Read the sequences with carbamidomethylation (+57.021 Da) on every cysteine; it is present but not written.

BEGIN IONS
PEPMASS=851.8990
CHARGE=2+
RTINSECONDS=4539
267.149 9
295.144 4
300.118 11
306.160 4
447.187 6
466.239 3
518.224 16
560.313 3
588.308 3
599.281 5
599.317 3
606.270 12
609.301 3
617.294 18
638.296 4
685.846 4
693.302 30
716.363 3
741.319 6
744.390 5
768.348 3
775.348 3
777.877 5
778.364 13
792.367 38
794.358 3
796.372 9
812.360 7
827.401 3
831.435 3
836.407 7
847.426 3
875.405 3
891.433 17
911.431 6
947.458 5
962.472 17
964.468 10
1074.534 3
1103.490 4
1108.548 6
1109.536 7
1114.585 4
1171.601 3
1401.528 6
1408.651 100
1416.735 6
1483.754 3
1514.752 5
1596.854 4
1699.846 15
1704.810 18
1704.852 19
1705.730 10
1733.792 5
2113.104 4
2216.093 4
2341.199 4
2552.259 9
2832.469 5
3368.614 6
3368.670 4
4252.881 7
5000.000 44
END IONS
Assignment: FFPSDFAVVSGGADMR
Assignment confidence: 0.99
Bonds covered: 9 of 15 | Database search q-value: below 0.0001 | Precursor neutral mass: 1701.783 Da | Residues whose order the peaks leave open: P3-D5, G11-D14, M15-R16
Peak labels:
1408.65,y14
792.37,y8
693.30,y7
617.29,internal PSDFAV
891.43,y9
962.47,y10
518.22,internal PSDFA
778.36,y15²⁺
606.27,y6
300.12,internal PSD
267.15,a2
1109.54,y11
812.36,b7
911.43,b8
447.19,internal FPSD
741.32,b6
306.16,y2
295.14,b2
775.35,y8-NH3
794.36,b7-H2O

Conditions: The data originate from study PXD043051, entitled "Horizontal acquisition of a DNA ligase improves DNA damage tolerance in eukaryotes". The sample under study is from Adineta vaga. Sample conditions: material: whole animal soluble protein extract. Proteins were cut into peptides with trypsin. The instrument was timsTOF Pro.